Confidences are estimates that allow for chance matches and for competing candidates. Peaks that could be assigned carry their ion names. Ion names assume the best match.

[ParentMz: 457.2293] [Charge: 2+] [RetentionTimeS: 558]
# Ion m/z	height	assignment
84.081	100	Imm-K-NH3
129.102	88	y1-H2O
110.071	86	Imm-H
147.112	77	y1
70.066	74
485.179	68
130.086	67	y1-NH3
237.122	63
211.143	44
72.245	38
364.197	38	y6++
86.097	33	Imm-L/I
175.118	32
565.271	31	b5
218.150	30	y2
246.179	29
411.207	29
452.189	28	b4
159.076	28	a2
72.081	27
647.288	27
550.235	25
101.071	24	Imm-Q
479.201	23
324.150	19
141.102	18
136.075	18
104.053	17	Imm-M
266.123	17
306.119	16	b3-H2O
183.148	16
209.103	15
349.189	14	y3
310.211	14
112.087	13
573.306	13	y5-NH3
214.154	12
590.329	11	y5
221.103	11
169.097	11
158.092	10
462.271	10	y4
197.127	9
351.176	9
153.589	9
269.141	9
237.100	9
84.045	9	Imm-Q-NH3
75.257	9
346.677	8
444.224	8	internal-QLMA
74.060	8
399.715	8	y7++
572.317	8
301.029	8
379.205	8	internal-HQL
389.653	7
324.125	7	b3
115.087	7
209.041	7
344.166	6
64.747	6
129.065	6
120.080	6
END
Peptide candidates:
- DAHQLMAK (99%)
PTMs: none | Chemical formula: C38H64N12O12S | Cleavages seen: 7 of 7 | Precursor neutral mass: 912.444 Da

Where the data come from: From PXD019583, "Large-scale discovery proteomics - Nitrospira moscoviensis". The biological source of the sample is Nitrospira moscoviensis. Digestion was done with trypsin. Spectra were acquired on Q Exactive.